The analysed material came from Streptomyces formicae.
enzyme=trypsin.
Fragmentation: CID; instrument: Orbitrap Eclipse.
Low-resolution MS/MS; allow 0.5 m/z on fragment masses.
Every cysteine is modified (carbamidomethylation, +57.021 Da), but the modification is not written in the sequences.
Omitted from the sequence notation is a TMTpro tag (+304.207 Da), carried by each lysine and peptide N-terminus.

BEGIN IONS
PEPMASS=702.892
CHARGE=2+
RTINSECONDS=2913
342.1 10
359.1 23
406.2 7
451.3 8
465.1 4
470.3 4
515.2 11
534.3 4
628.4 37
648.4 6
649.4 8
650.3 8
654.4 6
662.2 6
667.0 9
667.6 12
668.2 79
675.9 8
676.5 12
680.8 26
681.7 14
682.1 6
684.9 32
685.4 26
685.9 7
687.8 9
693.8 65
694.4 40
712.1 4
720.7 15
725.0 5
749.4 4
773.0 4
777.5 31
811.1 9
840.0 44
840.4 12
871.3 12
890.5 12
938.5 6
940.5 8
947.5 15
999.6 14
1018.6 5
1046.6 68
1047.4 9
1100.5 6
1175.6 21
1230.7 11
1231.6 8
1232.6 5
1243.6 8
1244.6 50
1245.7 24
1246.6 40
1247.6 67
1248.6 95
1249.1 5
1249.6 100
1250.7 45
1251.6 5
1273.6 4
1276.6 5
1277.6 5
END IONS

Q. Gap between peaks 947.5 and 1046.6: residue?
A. The peaks are 99.1 apart, matching valine (V) with residue mass 99.1.

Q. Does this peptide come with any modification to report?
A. No modifications to list.

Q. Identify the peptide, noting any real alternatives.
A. TQNELGVPSR, confident

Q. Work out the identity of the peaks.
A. 1046.6 is b7 | 693.8 is parent-H2O²⁺ | 628.4 is y6 | 777.5 is b4 | 359.1 is y3 | 947.5 is b6 | 999.6 is y9 | 890.5 is b5 | 1230.7 is b9 | 515.2 is y5 | 342.1 is y3-NH3 | 1047.4 is b7 13C | 1231.6 is b9 13C | 406.2 is b1 | 648.4 is b3 | 1018.6 is a7 | 534.3 is b2 | 749.4 is a4

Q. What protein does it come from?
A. Sarcosine oxidase beta subunit (KY5_7874c, A0A291QMW1), residues 116 to 125.